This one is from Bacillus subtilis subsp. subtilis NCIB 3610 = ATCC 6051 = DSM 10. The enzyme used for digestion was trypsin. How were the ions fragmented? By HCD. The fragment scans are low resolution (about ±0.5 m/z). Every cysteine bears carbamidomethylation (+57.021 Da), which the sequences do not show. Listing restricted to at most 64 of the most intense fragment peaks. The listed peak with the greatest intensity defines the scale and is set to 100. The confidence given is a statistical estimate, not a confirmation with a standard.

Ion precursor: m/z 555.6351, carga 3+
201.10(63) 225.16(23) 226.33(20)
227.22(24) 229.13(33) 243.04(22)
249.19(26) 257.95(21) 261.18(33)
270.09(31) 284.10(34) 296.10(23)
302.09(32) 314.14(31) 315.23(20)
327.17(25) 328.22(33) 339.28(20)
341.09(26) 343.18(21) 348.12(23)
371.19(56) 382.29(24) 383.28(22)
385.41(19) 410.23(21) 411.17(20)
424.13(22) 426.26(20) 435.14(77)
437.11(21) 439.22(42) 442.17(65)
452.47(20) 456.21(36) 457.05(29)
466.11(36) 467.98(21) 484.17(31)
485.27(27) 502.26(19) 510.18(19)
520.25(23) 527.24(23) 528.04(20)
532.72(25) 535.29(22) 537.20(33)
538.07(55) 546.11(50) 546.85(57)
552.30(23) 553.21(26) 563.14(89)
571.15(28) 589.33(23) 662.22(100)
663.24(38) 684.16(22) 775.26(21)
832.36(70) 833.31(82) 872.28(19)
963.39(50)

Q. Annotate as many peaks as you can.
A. 261.18 y3 +GGK; 348.12 y4 +S; 435.14 y5 +S; 563.14 y6 +Q; 662.22 y7 +V; 775.26 y8 +L; 832.36 y9 +G; 963.39 y10 +M; 201.10 b2 +SI; 302.09 b3 +T; 589.33 b6 +SLS; 833.31 b8 +IM; 243.04 y3-H2O; 284.10 b3-H2O; 484.17 b5-H2O; 502.26 b5 or b10(2+); 663.24 y7 M+1

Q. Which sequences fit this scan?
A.
  SITSLSIMGLVQSSGGK (prob. 99%)

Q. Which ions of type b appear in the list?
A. b2, b3, b6 and b8.

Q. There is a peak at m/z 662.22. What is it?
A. m/z 662.22 represents y7, namely the last 7 residues (VQSSGGK), charge 1+.

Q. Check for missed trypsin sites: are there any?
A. The peptide contains none.